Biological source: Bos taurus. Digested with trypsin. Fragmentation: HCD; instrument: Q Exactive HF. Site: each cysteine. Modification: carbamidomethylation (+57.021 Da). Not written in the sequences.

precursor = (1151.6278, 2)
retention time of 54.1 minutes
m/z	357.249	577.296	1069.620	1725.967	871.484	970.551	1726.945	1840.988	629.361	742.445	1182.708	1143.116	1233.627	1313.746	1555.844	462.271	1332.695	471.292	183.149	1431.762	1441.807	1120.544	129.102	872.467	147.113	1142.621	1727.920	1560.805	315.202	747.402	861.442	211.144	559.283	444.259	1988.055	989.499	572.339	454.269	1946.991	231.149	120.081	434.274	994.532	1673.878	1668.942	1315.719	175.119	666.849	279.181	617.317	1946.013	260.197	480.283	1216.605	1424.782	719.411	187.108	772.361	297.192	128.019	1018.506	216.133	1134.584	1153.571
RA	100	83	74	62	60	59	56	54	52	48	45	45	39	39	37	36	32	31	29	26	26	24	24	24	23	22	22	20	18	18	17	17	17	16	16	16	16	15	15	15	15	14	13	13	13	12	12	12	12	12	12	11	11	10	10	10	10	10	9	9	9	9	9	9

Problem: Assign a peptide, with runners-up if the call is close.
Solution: KSVFN[Deamidated]GLNQMIVVELGTNPLK
Probability: 99%

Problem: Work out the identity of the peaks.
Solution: 120.081 = immonium F, 129.102 = y1-H2O, 147.113 = y1, 183.149 = PL-CO internal, 187.108 = SV internal, 211.144 = PL internal, 216.133 = b2, 260.197 = y2, 297.192 = b3-H2O, 315.202 = b3, 357.249 = y3, 434.274 = a4, 444.259 = b4-H2O, 454.269 = y4-NH3, 462.271 = b4, 471.292 = y4, 559.283 = b5-H2O, 572.339 = y5, 577.296 = b5, 617.317 = b11^2, 629.361 = y6, 666.849 = b12^2, 719.411 = a7, 742.445 = y7, 747.402 = b7, 861.442 = b8, 871.484 = y8, 970.551 = y9, 989.499 = b9, 994.532 = y18^2, 1069.620 = y10, 1120.544 = b10, 1142.621 = p-H2O^2, 1143.116 = p-NH3^2, 1182.708 = y11, 1216.605 = b11-NH3, 1233.627 = b11, 1313.746 = y12, 1332.695 = b12, 1424.782 = y13-NH3, 1431.762 = b13, 1441.807 = y13, 1555.844 = y14, 1560.805 = b14, 1668.942 = y15, 1673.878 = b15, 1725.967 = y16, 1840.988 = y17, 1946.013 = b18, 1988.055 = y18